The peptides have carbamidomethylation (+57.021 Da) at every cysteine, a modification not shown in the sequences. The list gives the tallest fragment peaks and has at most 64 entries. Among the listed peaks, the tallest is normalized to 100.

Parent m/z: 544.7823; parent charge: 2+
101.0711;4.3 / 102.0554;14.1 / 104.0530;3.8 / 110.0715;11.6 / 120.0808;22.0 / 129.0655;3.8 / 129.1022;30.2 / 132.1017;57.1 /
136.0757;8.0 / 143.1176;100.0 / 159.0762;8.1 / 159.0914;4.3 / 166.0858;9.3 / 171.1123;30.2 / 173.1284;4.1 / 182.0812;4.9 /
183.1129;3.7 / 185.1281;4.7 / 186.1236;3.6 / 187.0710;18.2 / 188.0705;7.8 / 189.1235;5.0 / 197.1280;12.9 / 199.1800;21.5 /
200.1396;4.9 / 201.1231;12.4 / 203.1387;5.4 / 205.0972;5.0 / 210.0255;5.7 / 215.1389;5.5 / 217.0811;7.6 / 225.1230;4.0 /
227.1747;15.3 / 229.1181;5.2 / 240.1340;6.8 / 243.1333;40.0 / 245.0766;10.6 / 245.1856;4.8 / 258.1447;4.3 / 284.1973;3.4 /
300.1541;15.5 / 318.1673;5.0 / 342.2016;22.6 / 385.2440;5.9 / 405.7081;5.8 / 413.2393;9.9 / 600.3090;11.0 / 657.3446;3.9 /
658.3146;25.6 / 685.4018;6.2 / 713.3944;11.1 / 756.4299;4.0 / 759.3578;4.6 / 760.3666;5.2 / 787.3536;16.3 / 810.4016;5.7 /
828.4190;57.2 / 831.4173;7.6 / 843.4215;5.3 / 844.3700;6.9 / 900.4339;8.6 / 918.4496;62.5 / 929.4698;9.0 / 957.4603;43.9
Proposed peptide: GLSARDLDEL (99%)
PTMs: none
Chemical formula: C45H77N13O18
Calculated mass: 1087.5510 Da
Error: -0.8 ppm
Share of listed intensity explained: 60%
Source protein: Matrin-3 (MATR3, P43243)
Organism: Homo sapiens
Measured neutral mass: 1087.550 Da
Residues the ladder does not order: G1-L2, A4-D6
Peak annotations:
101.0711;4.3 = ? / 102.0554;14.1 = Imm-E / 104.0530;3.8 = ? / 110.0715;11.6 = ? / 120.0808;22.0 = ? / 129.0655;3.8 = ? / 129.1022;30.2 = ? / 132.1017;57.1 = y1 /
136.0757;8.0 = ? / 143.1176;100.0 = a2 / 159.0762;8.1 = internal-SA / 159.0914;4.3 = ? / 166.0858;9.3 = ? / 171.1123;30.2 = b2 / 173.1284;4.1 = internal-LS-CO / 182.0812;4.9 = ? /
183.1129;3.7 = internal-LS-H2O / 185.1281;4.7 = ? / 186.1236;3.6 = ? / 187.0710;18.2 = ? / 188.0705;7.8 = ? / 189.1235;5.0 = ? / 197.1280;12.9 = ? / 199.1800;21.5 = ? /
200.1396;4.9 = ? / 201.1231;12.4 = internal-LS / 203.1387;5.4 = ? / 205.0972;5.0 = ? / 210.0255;5.7 = ? / 215.1389;5.5 = ? / 217.0811;7.6 = internal-DE-CO / 225.1230;4.0 = ? /
227.1747;15.3 = ? / 229.1181;5.2 = internal-DL / 240.1340;6.8 = b3-H2O / 243.1333;40.0 = y2-H2O / 245.0766;10.6 = internal-DE / 245.1856;4.8 = ? / 258.1447;4.3 = b3 / 284.1973;3.4 = ? /
300.1541;15.5 = ? / 318.1673;5.0 = ? / 342.2016;22.6 = ? / 385.2440;5.9 = ? / 405.7081;5.8 = b8-H2O++ / 413.2393;9.9 = ? / 600.3090;11.0 = b6 / 657.3446;3.9 = ? /
658.3146;25.6 = ? / 685.4018;6.2 = a7 / 713.3944;11.1 = b7 / 756.4299;4.0 = ? / 759.3578;4.6 = ? / 760.3666;5.2 = ? / 787.3536;16.3 = ? / 810.4016;5.7 = b8-H2O /
828.4190;57.2 = b8 / 831.4173;7.6 = y7 / 843.4215;5.3 = ? / 844.3700;6.9 = ? / 900.4339;8.6 = y8-H2O / 918.4496;62.5 = y8 / 929.4698;9.0 = a9 / 957.4603;43.9 = b9

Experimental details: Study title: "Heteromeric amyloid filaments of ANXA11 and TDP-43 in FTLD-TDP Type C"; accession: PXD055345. This one is from Homo sapiens. Experimental condition: material: prefrontal cortex, sarkosyl-insoluble filament extract; clinical group: FTLD-TDP type C; extract: sarkosyl-insoluble, chymotrypsin digest; fraction: 1. The proteins had been digested by chymotrypsin. MS2 spectra: HCD, acquired on Q Exactive Plus.